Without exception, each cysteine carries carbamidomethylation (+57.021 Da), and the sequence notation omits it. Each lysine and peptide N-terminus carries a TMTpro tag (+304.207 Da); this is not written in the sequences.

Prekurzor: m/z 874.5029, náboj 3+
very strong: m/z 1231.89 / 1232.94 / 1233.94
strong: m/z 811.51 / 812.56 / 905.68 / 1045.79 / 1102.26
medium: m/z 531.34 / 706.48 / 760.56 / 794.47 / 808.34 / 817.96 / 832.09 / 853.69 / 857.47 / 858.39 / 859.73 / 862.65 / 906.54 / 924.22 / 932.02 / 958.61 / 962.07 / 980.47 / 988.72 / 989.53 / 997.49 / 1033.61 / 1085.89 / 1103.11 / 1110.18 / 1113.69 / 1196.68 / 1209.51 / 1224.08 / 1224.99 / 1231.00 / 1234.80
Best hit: LLLNVTPTVRPDADQMTK via the M+1 peak
How sure: 90%
Modifications: only the fixed ones | Matched intensity: 38% | Cleavages seen: 9 of 17 | Source protein: SCY1-like protein 2 (SCYL2, Q6P3W7) | Position in protein: 306-323 | Organism: Homo sapiens | Precursor neutral mass: 2620.487 Da (M+1 peak)
Labelled peaks: {"y4+": 811.51, "y6+": 997.49, "y8+": 1209.51, "y12++": 832.09, "y14++": 932.02, "y16++": 1045.79, "y17++": 1102.26, "b2+": 531.34, "b5+": 857.47, "b6+": 958.61, "b10++": 706.48, "b12++": 812.56, "b14++": 905.68, "b17++": 1085.89, "y4-NH3+": 794.47}

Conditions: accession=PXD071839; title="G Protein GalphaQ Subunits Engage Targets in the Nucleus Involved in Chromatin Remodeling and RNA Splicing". The sample comes from Homo sapiens. Sample details: strain: HEK293A; material: cells; extract: streptavidin pulldown of biotinylated proteins; multiplexed conditions: Galphaq(Q209L)-TurboID, Galphaq(wild type)-TurboID, TurboID-CaaX control. Proteolytic enzyme: trypsin. Acquisition details: instrument Orbitrap Fusion, fragmentation CID. The fragment scans are low resolution (about ±0.5 m/z).